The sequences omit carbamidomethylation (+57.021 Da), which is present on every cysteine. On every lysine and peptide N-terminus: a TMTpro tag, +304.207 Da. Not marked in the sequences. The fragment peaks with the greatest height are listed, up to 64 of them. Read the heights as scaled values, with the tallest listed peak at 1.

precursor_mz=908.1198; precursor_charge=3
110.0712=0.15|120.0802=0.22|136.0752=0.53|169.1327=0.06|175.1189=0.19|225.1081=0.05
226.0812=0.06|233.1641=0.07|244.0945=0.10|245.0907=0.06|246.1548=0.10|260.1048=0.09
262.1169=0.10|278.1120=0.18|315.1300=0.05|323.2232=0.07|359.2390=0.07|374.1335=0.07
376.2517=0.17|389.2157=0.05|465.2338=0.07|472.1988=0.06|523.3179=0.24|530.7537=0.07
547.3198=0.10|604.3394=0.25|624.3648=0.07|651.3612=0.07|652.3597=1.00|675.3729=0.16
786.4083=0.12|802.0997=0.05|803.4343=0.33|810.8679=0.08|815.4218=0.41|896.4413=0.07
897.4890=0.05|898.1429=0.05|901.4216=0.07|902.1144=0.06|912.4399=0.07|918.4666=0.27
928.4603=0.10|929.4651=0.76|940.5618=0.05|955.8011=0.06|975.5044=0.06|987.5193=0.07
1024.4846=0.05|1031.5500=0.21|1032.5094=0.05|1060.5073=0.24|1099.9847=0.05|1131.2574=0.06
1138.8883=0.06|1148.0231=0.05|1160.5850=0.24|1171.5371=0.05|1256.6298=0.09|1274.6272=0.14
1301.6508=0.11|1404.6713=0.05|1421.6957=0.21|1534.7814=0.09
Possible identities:
1. AFEYNMQIFNELDQAGSTLAR	99%
Monoisotopic mass: 2721.3393 Da; Cleavages seen: 19 of 20; Source protein: Heme oxygenase 2 (HMOX2, P30519); Residues: 226-246; Species: Homo sapiens; Observed mass: 2721.338 Da
Identified fragments:
m/z 652.36: b3
m/z 929.47: b5
m/z 136.08: imm Y
m/z 815.42: b4
m/z 803.43: y8
m/z 918.47: y9
m/z 604.34: y6
m/z 1160.59: y11
m/z 523.32: b2
m/z 1060.51: b6
m/z 120.08: imm F
m/z 1421.70: y13
m/z 1031.55: y10
m/z 175.12: y1
m/z 278.11: internal YN
m/z 376.25: b1
m/z 675.37: y7
m/z 1274.63: y12
m/z 786.41: y8-NH3
m/z 1301.65: b8
m/z 262.12: internal FN
m/z 547.32: y5
m/z 246.15: y2
m/z 1534.78: y14
m/z 260.10: internal MQ
m/z 1256.63: y12-H2O
m/z 359.24: y3
m/z 624.36: a3
m/z 912.44: b5-NH3
m/z 472.20: internal NELD
m/z 902.11: prec-H2O³⁺
m/z 1404.67: y13-NH3
m/z 389.22: internal QIF
m/z 315.13: internal DQA
m/z 1171.54: b7-NH3
m/z 1032.51: a6

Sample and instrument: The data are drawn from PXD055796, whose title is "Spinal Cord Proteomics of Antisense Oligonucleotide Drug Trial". The sample is from Homo sapiens. The sample: run type: fraction series; material: spinal cord tissue; extract: high-pH reversed-phase peptide fraction; fraction: 87. Digested with trypsin. Instrument: Orbitrap Astral (fragmentation by HCD).